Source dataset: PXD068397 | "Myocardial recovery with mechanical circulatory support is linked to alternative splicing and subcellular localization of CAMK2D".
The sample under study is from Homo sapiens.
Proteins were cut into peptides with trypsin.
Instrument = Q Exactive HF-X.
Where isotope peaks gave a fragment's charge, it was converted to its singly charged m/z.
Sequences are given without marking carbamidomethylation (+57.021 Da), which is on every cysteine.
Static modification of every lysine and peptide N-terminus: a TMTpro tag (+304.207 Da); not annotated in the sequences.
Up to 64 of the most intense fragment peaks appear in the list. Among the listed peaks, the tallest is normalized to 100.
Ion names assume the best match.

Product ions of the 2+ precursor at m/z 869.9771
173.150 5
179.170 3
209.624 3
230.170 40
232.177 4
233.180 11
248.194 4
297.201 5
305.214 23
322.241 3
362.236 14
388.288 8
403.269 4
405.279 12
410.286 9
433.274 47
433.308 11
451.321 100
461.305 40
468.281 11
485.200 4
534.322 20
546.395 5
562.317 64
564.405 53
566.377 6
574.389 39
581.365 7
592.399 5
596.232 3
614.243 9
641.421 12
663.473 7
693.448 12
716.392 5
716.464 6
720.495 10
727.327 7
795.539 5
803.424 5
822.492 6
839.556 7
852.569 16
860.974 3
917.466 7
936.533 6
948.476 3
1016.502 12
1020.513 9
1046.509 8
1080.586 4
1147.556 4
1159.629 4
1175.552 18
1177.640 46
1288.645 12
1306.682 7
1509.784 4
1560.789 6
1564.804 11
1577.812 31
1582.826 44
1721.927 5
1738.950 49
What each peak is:
y1 +K	451.321
y2 +I	564.405
y3 +E	693.448
y4 +E	822.492
y5 +N	936.533
y7 +GS	1080.586
y8 +P	1177.640
y9 +E	1306.682
b1 +Q	433.274
b2 +E	562.317
b4 +PG	716.392
b5 +S	803.424
b6 +N	917.466
b7 +E	1046.509
b8 +E	1175.552
b9 +I	1288.645
y1-H2O	433.308
y2-H2O	546.395
y8-H2O	1159.629
a1	405.279
a2	534.322
a8	1147.556
precursor-H2O^2	860.974
precursor	1738.950
internal PGSNE	485.200
internal PGSNEE	614.243
cleaved tag	305.214
Proposed peptide: QEPGSNEEIK [0.99]
Modifications: only the fixed ones; Intensity explained: 56%; Source protein: Phospholipid hydroperoxide glutathione peroxidase GPX4 (GPX4, P36969); Measured neutral mass: 1737.940 Da